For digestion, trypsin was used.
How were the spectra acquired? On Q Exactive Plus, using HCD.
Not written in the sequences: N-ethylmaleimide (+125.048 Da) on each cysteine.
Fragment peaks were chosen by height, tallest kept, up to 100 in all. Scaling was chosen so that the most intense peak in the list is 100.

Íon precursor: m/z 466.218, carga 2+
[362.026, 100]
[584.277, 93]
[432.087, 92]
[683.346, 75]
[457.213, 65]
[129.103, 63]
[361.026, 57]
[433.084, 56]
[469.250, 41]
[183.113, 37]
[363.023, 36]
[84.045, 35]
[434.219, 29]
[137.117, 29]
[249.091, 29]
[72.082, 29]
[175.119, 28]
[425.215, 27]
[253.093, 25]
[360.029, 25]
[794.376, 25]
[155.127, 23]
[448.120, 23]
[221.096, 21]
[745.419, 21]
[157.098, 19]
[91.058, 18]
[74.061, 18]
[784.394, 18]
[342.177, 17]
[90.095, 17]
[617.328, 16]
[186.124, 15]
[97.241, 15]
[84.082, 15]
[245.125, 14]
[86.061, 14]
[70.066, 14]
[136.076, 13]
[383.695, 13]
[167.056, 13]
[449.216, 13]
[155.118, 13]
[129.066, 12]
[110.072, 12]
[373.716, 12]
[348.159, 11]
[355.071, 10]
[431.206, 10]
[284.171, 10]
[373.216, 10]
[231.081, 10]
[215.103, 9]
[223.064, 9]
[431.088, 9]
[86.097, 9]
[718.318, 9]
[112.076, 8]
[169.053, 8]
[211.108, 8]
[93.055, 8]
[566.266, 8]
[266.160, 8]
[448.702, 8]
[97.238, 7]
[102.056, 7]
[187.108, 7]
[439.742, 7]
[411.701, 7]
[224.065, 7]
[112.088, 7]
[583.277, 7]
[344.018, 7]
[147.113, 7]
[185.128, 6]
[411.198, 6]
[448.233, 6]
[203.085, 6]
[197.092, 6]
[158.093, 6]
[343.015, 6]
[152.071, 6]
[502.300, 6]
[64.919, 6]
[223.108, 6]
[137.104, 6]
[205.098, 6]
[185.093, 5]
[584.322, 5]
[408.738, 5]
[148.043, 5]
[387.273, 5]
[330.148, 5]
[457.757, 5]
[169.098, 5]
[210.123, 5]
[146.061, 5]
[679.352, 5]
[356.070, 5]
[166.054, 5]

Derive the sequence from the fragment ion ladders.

The 2+ precursor at m/z 466.218 corresponds to a neutral mass of 930.421 Da.

With water plus a proton (19.018) as the starting point, the y ladder from the C-terminus reads:
y1 155.127: +136.109 = K(+8.01)
y2 284.171: +129.044 = E
y4 469.250: +185.079 = tentatively A + N, or G + Q, order unknown
y5 584.277: +115.027 = D
y6 683.346: +99.069 = V
y7 784.394: +101.048 = T
From the last y ion to the intact peptide (MH+): 147.03 = M(+15.99)

b series, N-terminal residue first, counted from a proton (1.007):
b2 249.091: +248.084 = tentatively M(+15.99) + T, order unknown
b3 348.159: +99.068 = V

These steps get as far as M(+15.99)TVD[185.079 Da]EK(+8.01), leaving the gaps open.

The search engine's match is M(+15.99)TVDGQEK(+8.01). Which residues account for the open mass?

- GQ: calculated 185.080, observed 185.079
Peptide mass: 930.421 Da (calculated).

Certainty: very high
Identified fragments:
- 584.277: y5
- 683.346: y6
- 457.213: parent-H2O²⁺
- 469.250: y4
- 84.045: immonium E-H2O
- 434.219: parent-CH4SO²⁺
- 137.117: y1-H2O
- 249.091: b2
- 72.082: immonium V
- 155.127: y1
- 221.096: a2
- 74.061: immonium T
- 784.394: y7
- 342.177: y6²⁺
- 383.695: y7-H2O²⁺
- 348.159: b3
- 284.171: y2
- 231.081: b2-H2O
- 566.266: y5-H2O
- 266.160: y2-H2O
- 102.056: immonium E
- 185.093: b2-CH4SO
- 330.148: b3-H2O